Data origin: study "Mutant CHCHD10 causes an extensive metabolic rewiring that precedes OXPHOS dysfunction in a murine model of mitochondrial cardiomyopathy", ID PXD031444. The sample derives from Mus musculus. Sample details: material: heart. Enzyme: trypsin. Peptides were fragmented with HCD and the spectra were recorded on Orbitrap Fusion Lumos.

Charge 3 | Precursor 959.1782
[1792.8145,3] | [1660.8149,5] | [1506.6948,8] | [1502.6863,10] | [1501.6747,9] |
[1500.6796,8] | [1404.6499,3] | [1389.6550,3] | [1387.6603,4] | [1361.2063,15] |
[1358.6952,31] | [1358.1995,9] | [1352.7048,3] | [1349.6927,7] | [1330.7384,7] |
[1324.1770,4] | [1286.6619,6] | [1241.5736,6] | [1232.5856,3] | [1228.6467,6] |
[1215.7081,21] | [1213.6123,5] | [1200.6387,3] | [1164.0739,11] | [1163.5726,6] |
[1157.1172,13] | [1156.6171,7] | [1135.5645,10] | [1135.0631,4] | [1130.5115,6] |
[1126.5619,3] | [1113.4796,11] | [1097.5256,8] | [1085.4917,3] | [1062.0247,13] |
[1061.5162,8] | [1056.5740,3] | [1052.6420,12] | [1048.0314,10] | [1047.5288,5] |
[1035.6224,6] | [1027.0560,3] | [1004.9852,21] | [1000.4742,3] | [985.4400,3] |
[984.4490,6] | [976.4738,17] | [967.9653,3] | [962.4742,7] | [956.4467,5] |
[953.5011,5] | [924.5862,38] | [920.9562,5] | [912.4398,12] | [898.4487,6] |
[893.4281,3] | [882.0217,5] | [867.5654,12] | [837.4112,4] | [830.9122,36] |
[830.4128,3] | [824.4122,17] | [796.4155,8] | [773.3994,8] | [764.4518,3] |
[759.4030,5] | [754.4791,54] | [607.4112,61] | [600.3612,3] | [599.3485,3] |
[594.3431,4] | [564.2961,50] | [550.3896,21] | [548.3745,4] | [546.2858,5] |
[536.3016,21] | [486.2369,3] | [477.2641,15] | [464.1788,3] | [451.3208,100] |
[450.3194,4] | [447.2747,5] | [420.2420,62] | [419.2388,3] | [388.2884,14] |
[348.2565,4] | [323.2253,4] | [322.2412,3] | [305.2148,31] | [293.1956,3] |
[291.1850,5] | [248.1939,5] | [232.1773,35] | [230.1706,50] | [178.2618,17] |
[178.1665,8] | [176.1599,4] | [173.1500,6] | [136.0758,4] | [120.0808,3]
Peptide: (+304.21)-DGSPYC(+57.02)EK(+304.21)DYQGLFGVK(+304.21) (confident, 99%)
PTMs: a TMTpro tag on the N-terminus, carbamidomethylation on C6, a TMTpro tag on K8 and a TMTpro tag on K17; Molecular formula: C111[13C]21H202N24[15N]6O38S; Monoisotopic mass: 2874.5044 Da; Matched intensity: 64%; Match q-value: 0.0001; Precursor neutral mass: 2874.513 Da
What each peak is: 451.3208 (y(1)) | 550.3896 (y(2)) | 607.4112 (y(3)) | 754.4791 (y(4)) | 867.5654 (y(5)) | 924.5862 (y(6)) | 1052.6420 (y(7)) | 1215.7081 (y(8)) | 1330.7384 (y(9)) | 882.0217 (y(10)(2+)) | 1156.6171 (y(14)(2+)) | 1228.6467 (y(16)(2+)) | 420.2420 (b(1)) | 477.2641 (b(2)) | 564.2961 (b(3)) | 824.4122 (b(5)) | 984.4490 (b(6)) | 1113.4796 (b(7)) | 773.3994 (b(8)(2+)) | 1660.8149 (b(9)) | 830.9122 (b(9)(2+)) | 912.4398 (b(10)(2+)) | 976.4738 (b(11)(2+)) | 1004.9852 (b(12)(2+)) | 1135.0631 (b(14)(2+)) | 1163.5726 (b(15)(2+)) | 1035.6224 (y(7)-17) | 546.2858 (b(3)-18) | 967.9653 (b(11)-17(2+)) | 536.3016 (a(3)) | 796.4155 (a(5)) | 956.4467 (a(6)) | 1085.4917 (a(7)) | 953.5011 (prec-17(3+)) | 464.1788 (internal DYQG) | 837.4112 (internal C(+57.02)EK(+304.21)D) | 1097.5256 (internal PYC(+57.02)EK(+304.21)D) | 120.0808 (immonium F) | 136.0758 (immonium Y) | 305.2148 (tag ion) | 1157.1172 (y(14)(2+) 13C) | 1164.0739 (b(15)(2+) 13C)